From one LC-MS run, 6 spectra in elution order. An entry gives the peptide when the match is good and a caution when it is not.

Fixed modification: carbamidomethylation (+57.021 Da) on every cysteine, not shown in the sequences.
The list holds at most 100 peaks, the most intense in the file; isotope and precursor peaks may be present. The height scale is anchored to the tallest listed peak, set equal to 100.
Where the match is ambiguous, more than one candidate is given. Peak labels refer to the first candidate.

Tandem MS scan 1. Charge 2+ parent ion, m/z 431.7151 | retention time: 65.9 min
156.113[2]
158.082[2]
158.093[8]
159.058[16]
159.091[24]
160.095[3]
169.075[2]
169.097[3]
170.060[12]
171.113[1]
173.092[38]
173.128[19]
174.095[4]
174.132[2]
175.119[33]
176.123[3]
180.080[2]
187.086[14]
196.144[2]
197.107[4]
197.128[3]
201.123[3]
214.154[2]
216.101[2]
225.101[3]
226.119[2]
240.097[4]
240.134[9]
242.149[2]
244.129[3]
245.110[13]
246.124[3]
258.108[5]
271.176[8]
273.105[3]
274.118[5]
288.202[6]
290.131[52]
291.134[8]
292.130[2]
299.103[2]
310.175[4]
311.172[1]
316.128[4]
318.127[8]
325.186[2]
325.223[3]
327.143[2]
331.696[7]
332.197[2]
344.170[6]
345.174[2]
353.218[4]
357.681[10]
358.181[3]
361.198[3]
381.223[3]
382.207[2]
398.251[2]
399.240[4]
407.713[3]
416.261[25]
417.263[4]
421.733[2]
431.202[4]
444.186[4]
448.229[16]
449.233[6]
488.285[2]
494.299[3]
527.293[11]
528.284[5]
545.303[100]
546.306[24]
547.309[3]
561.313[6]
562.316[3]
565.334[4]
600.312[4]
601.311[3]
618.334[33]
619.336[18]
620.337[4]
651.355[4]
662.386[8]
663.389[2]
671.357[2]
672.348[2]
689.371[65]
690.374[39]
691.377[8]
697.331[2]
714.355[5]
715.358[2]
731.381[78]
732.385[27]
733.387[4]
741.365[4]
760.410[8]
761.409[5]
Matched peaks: nothing assigned
Potential peptides: unknown
Seems to contain ions of: TAAGLSWR, 2+, precursor 431.23. Ions: b2 173.092, y1 175.119, b3 244.129, y2 361.198, y3 448.229, y4 561.313, y5 618.334, y6 689.371, y7 760.410

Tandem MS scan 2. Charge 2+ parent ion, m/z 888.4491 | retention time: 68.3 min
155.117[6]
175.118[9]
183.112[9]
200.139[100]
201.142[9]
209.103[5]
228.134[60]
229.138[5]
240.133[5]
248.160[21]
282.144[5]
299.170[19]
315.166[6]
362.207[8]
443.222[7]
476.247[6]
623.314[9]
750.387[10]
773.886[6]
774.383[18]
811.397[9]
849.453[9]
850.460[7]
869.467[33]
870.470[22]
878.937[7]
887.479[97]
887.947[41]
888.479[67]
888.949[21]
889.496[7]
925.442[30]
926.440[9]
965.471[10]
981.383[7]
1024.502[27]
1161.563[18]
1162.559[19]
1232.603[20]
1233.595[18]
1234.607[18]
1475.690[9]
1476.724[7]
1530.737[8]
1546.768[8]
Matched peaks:
175.118 → y1
750.387 → y6
849.453 → y7
200.139 → b2
1530.737 → b14
183.112 → b2-NH3
201.142 → b2 M+1
850.460 → y7 M+1
Potential peptides:
- KAAEQGVENVEFVEAR (fairly confident)
Probably co-isolated: NIASGVAHVNSTFNNTK, 2+, precursor 887.44. Ions: b2 228.134, y2 248.160, b3 299.170, b5 443.222, y4 476.247, y5 623.314, y7 811.397, y8 925.442, y9 1024.502, y10 1161.563, y11 1232.603, y15 1546.768

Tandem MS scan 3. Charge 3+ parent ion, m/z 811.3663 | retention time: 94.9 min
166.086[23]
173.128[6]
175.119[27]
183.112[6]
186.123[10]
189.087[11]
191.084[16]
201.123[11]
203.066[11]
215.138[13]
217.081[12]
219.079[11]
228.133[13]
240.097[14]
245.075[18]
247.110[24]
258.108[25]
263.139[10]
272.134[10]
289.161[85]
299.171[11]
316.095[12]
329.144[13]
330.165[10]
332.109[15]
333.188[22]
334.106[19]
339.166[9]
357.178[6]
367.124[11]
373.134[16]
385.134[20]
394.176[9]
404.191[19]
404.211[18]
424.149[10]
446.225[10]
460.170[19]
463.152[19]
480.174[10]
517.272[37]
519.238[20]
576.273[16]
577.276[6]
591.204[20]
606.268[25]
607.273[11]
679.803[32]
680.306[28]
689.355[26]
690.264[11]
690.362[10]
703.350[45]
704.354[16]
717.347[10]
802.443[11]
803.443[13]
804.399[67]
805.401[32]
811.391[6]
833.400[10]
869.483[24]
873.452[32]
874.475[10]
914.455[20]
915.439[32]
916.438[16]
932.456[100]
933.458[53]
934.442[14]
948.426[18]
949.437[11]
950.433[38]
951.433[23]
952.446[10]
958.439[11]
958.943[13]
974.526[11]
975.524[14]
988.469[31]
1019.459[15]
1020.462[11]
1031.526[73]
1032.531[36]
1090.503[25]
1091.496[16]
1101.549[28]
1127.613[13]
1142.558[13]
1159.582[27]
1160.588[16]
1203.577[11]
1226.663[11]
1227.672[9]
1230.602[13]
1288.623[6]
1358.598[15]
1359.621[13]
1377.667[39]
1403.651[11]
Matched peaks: nothing assigned
Potential peptides: unknown
Seems to contain ions of: MSDEQVQTWLDNR, 2+, precursor 811.36. Ions: y1 175.119, b2 219.079, y2 289.161, b3 334.106, y3 404.191, b4 463.152, y4 517.272, b5 591.204, y5 703.350, y6 804.399, y7 932.456, y8 1031.526, y9 1159.582, y10 1288.623, y11 1403.651

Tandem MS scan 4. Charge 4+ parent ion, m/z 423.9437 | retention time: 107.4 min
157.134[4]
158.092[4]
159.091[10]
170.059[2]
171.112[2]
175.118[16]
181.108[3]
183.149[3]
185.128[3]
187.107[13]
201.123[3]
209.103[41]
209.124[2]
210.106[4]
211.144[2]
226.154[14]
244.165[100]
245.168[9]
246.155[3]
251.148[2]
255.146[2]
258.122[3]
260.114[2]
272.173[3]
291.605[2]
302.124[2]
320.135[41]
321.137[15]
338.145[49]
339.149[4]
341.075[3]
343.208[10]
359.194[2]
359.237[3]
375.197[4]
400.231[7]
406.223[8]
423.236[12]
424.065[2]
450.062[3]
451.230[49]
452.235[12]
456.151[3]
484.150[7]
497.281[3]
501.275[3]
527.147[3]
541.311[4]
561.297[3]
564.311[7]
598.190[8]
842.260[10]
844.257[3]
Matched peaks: nothing assigned
Potential peptides: unassigned

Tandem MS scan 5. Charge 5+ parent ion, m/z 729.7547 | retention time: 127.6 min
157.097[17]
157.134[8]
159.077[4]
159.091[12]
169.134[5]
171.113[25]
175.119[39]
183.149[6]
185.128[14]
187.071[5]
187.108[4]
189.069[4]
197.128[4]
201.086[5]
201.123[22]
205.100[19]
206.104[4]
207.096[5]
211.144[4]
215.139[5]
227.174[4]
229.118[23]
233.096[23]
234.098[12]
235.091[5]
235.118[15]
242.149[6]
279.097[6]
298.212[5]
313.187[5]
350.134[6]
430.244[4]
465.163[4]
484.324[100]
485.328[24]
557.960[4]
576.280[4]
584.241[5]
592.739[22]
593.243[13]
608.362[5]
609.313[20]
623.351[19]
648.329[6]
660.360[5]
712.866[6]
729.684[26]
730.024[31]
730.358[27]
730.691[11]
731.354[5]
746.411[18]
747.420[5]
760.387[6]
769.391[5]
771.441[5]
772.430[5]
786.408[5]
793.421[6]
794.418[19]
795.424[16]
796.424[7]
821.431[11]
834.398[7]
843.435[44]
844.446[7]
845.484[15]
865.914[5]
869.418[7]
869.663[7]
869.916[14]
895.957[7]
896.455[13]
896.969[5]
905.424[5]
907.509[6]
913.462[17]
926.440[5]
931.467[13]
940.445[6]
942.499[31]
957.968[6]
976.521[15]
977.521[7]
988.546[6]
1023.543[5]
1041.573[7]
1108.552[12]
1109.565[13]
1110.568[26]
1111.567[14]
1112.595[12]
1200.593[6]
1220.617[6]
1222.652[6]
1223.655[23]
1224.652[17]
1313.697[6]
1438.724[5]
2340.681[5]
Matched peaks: nothing assigned
Potential peptides: unassigned

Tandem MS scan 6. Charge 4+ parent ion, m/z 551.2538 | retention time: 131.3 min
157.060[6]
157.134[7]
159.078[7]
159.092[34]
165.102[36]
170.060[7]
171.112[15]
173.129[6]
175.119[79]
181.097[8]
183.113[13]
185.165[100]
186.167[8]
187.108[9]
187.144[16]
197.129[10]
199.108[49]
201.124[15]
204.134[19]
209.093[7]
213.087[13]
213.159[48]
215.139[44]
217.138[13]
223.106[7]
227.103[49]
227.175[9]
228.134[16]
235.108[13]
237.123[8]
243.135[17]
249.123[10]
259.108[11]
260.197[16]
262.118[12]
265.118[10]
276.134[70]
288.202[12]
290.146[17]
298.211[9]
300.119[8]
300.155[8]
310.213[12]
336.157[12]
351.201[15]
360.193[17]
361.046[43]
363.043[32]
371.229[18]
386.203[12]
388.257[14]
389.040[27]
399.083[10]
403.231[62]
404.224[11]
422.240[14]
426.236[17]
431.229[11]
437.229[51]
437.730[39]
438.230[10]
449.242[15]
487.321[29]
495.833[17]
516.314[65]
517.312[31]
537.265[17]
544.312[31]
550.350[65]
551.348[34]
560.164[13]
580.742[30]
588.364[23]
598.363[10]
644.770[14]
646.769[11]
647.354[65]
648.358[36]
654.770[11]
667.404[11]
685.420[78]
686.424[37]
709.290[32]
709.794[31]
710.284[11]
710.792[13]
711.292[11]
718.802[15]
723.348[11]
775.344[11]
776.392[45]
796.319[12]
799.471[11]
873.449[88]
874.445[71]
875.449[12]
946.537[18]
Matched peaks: nothing assigned
Potential peptides: no confident match
Seems to contain ions of: LTYALLTPEMLLDR, 3+, precursor 550.30. Ions: y1 175.119, b2 215.139, y2 290.146, y3 403.231, b4 449.242, y4 516.314, y5 647.354, y6 776.392, y7 873.449

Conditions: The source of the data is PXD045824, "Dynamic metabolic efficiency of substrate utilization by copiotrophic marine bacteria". Species in the dataset: Alteromonas macleodii and Ruegeria pomeroyi DSS-3. Conditions of this sample: strain: DSS-3; material: cells; medium: acetate. The sample was digested using trypsin. Note that the instrument was Orbitrap Fusion.